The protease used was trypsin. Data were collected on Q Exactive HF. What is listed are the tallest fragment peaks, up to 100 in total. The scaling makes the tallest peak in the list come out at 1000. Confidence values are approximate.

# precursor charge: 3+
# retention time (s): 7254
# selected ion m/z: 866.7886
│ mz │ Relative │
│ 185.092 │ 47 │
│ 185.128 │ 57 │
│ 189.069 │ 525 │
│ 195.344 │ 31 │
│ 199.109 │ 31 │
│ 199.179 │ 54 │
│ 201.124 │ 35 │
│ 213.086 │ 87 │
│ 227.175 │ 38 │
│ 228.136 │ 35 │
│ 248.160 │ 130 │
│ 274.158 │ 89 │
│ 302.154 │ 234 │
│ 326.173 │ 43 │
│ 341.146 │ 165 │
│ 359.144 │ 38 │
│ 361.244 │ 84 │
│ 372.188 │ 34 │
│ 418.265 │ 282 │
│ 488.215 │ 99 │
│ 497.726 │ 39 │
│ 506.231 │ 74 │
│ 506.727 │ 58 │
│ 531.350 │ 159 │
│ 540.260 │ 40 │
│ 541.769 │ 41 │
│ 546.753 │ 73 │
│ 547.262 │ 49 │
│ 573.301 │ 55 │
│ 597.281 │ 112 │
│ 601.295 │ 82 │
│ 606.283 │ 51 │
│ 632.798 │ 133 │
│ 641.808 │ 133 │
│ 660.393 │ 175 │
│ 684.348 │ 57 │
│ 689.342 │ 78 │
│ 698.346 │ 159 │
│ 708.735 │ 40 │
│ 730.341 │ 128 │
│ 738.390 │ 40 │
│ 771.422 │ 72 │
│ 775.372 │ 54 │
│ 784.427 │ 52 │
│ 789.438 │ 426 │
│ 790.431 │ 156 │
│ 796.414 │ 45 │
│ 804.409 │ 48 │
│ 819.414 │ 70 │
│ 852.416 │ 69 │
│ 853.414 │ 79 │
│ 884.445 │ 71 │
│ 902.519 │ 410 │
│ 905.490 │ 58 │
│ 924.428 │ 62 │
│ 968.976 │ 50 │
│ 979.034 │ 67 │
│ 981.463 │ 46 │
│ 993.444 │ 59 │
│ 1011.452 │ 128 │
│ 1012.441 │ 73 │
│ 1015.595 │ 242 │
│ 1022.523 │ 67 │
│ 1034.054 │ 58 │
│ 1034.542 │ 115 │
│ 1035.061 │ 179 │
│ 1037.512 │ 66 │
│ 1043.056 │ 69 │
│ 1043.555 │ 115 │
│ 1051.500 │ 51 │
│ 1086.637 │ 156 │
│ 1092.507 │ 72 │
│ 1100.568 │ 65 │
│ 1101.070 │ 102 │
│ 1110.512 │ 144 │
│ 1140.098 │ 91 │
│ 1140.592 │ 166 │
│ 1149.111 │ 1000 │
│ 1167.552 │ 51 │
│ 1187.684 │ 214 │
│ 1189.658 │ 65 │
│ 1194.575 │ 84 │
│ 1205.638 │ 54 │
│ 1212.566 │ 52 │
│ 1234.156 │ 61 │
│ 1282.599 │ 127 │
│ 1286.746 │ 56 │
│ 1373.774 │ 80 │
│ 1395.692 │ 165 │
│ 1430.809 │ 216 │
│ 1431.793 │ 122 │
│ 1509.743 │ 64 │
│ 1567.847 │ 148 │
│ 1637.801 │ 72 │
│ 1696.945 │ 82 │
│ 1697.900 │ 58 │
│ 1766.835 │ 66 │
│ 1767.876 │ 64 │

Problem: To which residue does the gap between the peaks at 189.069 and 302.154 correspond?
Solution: Observed difference: 113.085. Matching residue: leucine or isoleucine (L/I). Residue mass: 113.084.

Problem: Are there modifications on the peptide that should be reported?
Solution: No.

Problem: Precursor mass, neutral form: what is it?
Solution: M = (m/z − 1.00728) × 3 = 2597.344 Da.

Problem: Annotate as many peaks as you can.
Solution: y2 248.160, y3 361.244, y4 418.265, y5 531.350, y6 660.393, y7 789.438, y8 902.519, y9 1015.595, y10 1086.637, y11 1187.684, y12 1286.746, y13 1373.774, y14 1430.809, y15 1567.847, y15²⁺ 784.427, y16 1696.945, y17²⁺ 905.490, y18²⁺ 979.034, y19²⁺ 1043.056, y20²⁺ 1100.568, y21²⁺ 1149.111, y22²⁺ 1205.638, y23²⁺ 1234.156, b2 189.069, b3 302.154, y4-NH3²⁺ 201.124, y7-H2O 771.422, y19-H2O²⁺ 1034.054, y19-NH3²⁺ 1034.542, y21-H2O²⁺ 1140.098, y21-NH3²⁺ 1140.592, b8-H2O 884.445, a3 274.158, int. PD-CO 185.092, int. AL 185.128, int. LL-CO 199.179, int. PD 213.086, int. LL 227.175, int. IPD 326.173, int. PDQ 341.146, int. PDQF 488.215, int. PDQFI 601.295, int. PDQFIE 730.341, y19²⁺ 13C 1043.555, y20²⁺ 13C 1101.070

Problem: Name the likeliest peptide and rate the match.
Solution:
  MGIPDQFIEHGSVTALLEEIGLTK - near certain

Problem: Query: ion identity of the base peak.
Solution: m/z 1149.111 is due to y21²⁺, that is, the last 21 residues (PDQFIEHGSVTALLEEIGLTK), charge 2+.

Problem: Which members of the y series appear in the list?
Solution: y2, y3, y4, y5, y6, y7, y8, y9, y10, y11, y12, y13, y14, y15, y16, y17, y18, y19, y20, y21, y22 and y23.

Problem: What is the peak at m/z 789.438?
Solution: m/z 789.438 is labelled y7, which refers to the last 7 residues (EEIGLTK), charge 1+.